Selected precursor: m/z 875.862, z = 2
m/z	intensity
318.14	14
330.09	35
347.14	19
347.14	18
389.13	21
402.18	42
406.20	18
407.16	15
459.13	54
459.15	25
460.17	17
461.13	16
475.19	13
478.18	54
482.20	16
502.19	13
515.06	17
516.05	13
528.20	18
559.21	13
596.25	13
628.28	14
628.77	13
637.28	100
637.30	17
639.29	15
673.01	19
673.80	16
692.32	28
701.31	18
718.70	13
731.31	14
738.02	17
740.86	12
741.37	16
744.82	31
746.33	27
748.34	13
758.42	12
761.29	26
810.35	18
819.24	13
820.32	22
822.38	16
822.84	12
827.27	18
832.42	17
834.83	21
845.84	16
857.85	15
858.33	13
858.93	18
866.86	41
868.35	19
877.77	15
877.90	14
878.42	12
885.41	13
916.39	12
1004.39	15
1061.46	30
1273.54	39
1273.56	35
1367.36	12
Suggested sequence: MMSGAPDAGGQGGGGGGGSSR (confidence 90%)
Mods: none
Calculated mass: 1749.7159 Da
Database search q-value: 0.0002
Source protein: ER membrane protein complex subunit 10 (Emc10, Q3TAS6)
Position in protein: 238-258
Protein's organism: Mus musculus
Measured neutral mass: 1749.709 Da
What each peak is:
406.20  y4
748.34  y10
1061.46  y14
1273.56  y16
637.28  y16 2+
701.31  y18 2+
744.82  y19 2+
810.35  y20 2+
478.18  b5
761.29  b8
731.31  y10-NH3
916.39  y12-NH3
628.28  y16-H2O 2+
628.77  y16-NH3 2+
389.13  b4-H2O
460.17  b5-H2O
866.86  precursor-H2O 2+
347.14  internal MSGA

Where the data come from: Sample source (organism): Mus musculus. Sample conditions: material: pancreas; extract: endogenous peptide extract. Enzyme field: none; sample not digested. Instrument of acquisition: timsTOF HT.